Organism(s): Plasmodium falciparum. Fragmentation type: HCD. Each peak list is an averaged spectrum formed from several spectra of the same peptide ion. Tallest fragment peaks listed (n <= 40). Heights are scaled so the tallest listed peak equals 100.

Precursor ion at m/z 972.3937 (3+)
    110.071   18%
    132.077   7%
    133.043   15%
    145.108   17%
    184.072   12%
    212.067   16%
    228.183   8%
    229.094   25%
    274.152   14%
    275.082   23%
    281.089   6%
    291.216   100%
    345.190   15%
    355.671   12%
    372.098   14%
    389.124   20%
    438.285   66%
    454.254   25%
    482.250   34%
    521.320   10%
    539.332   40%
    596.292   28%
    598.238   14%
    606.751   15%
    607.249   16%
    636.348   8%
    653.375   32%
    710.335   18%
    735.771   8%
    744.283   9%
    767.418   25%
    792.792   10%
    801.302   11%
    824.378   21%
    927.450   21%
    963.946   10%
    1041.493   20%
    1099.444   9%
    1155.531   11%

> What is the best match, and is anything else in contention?
1. (itraq4)-EAHNNNC(cam)NNC(cam)NNC(cam)NNC(cam)NNTFK(itraq4) [high, 99%]

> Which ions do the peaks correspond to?
291.216 y1; 438.285 y2; 539.332 y3; 653.375 y4; 767.418 y5; 927.450 y6; 1041.493 y7; 1155.531 y8; 274.152 b1; 345.190 b2; 482.250 b3; 596.292 b4; 710.335 b5; 355.671 b5²⁺; 824.378 b6; 606.751 b9²⁺; 521.320 y3-H2O; 636.348 y4-NH3; 598.238 b9-NH3²⁺; 454.254 a3; 229.094 NN internal; 275.082 NC(cam) internal; 389.124 NNC(cam) internal; 110.071 imm(H); 133.043 imm(C(cam)); 145.108 intact tag; 607.249 b9²⁺+i

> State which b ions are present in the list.
b1, b2, b3, b4, b5, b6 and b9.

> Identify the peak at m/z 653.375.
m/z 653.375 is labelled y4, which refers to the last 4 residues (NTFK), charge 1+.

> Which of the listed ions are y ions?
y1, y2, y3, y4, y5, y6, y7 and y8.